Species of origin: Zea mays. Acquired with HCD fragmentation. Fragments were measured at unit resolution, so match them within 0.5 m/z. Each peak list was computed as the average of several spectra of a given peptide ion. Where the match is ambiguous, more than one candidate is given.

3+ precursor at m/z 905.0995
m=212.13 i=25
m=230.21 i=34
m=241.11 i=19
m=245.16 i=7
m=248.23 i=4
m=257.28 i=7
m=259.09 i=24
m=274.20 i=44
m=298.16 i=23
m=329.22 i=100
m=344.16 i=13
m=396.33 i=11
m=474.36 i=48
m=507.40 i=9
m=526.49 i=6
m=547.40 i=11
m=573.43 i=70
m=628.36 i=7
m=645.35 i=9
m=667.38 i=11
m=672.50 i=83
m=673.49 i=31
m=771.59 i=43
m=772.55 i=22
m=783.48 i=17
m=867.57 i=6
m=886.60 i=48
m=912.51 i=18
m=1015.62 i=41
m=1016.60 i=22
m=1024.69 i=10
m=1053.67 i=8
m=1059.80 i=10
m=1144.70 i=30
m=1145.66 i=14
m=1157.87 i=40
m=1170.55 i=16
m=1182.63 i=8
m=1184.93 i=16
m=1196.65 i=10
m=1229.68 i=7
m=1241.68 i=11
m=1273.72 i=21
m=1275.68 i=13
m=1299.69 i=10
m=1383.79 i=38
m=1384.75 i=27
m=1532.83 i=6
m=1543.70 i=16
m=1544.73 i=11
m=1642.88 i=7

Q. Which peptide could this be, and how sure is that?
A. AWAAPVAKEEEEEEEEDVVVAEVR
ID confidence: 99%
Next best: none close

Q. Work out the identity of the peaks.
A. 274.20 y2; 474.36 y4; 573.43 y5; 672.50 y6; 771.59 y7; 886.60 y8; 1015.62 y9; 1144.70 y10; 1273.72 y11; 1059.80 y18++; 1157.87 y20++; 329.22 b3; 667.38 b7; 1053.67 b10; 1182.63 b11; 257.28 y2-NH3; 628.36 y11-H2O++; 1642.88 y14-H2O; 230.21 a2; 673.49 y6 13C; 772.55 y7 13C; 1016.60 y9 13C; 1145.66 y10 13C

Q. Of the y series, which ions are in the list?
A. y2, y4, y5, y6, y7, y8, y9, y10, y11, y18 and y20.

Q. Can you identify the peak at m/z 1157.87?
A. m/z 1157.87 is identified as y20++, representing the last 20 residues (PVAKEEEEEEEEDVVVAEVR), charge 2+.

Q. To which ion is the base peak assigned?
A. m/z 329.22 is due to b3, that is, the first 3 residues (AWA), charge 1+.